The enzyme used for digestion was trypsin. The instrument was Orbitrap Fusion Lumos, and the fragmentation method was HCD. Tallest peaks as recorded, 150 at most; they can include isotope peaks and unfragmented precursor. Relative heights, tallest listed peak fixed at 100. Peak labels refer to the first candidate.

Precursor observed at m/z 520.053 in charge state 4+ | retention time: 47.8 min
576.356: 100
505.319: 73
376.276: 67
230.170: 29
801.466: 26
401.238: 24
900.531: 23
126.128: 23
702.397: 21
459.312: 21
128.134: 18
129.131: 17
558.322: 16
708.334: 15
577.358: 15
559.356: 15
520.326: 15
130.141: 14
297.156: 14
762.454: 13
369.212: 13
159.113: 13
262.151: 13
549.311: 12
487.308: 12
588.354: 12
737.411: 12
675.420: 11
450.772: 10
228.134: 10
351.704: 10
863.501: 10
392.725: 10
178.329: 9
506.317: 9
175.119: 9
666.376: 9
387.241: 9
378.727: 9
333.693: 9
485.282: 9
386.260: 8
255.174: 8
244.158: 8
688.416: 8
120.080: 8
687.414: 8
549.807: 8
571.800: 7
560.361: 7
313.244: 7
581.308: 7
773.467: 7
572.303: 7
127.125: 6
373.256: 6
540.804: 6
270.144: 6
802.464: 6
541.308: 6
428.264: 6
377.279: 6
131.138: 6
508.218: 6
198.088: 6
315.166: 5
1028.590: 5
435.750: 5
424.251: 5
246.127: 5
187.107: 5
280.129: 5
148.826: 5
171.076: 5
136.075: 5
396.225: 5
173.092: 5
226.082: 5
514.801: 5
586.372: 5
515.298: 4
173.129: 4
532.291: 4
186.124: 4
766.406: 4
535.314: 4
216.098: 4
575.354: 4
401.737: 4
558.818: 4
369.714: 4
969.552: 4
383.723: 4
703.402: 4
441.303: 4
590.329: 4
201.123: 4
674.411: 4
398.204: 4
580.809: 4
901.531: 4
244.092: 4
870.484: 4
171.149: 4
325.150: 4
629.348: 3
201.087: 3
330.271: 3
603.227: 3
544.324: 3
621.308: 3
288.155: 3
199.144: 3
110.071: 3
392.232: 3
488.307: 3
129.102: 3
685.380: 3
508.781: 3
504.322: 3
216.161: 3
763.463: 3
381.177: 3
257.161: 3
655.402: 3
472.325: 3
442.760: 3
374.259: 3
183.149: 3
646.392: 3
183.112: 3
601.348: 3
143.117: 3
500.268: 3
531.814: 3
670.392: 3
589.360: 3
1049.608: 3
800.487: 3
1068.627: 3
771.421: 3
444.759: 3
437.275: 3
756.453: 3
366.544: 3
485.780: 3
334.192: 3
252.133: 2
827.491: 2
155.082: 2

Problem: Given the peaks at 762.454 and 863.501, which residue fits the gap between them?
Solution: Gap 101.047: threonine (T), residue mass 101.048.

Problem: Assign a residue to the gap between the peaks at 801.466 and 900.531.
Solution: The spacing of 99.065 matches valine (V), whose residue mass is 99.068.

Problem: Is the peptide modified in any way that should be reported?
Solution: Yes, specifically a TMT 6/10/11-plex tag on K2 and a TMT 6/10/11-plex tag on K15.

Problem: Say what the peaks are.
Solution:
126.128 tag reporter
127.125 tag reporter
128.134 tag reporter
129.131 tag reporter
130.141 tag reporter
131.138 tag reporter
159.113 internal-SV-CO
171.149 internal-VV-CO
173.092 internal-AE-CO
173.129 internal-VT-CO
183.112 internal-VT-H2O
187.107 internal-SV
198.088 internal-QS-H2O
199.144 internal-VV
201.087 internal-AE
201.123 internal-VT
216.098 internal-QS
226.082 internal-EN-H2O
228.134 internal-VQ
230.170 cleaved tag
244.092 internal-EN
244.158 y2-H2O(2+)
270.144 internal-SVT-H2O
288.155 internal-SVT
297.156 internal-VQS-H2O
315.166 internal-VQS
351.704 b4(2+)
376.276 y1
377.279 y1 isotope
392.232 b5-H2O(2+)
392.725 b5-NH3(2+)
401.238 b5(2+)
401.737 b5(2+) isotope
441.303 b2-H2O
450.772 b6(2+)
459.312 b2
487.308 y2-H2O
488.307 y2-H2O isotope
505.319 y2
514.801 b7(2+)
515.298 b7(2+) isotope
549.311 b8-H2O(2+)
558.322 b8(2+)
558.818 b8(2+) isotope
576.356 y3
577.358 y3 isotope
588.354 b3
589.360 b3 isotope
601.348 internal-K[TMT6plex]EN
675.420 y4
685.380 b4-NH3
702.397 b4
703.402 b4 isotope
762.454 y5
763.463 y5 isotope
773.467 a5
801.466 b5
802.464 b5 isotope
863.501 y6
900.531 b6
901.531 b6 isotope
1028.590 b7
1049.608 y8

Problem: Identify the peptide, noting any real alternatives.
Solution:
#1 TK[TMT6plex]ENVVQSVTSVAEK[TMT6plex] [99%]

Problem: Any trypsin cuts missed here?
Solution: The chain stayed uncut after K2, which makes 1.

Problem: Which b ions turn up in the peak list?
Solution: b2, b3, b4, b5, b6, b7 and b8.

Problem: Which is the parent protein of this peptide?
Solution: Gamma-synuclein (SNCG, O76070), residues 44 to 58.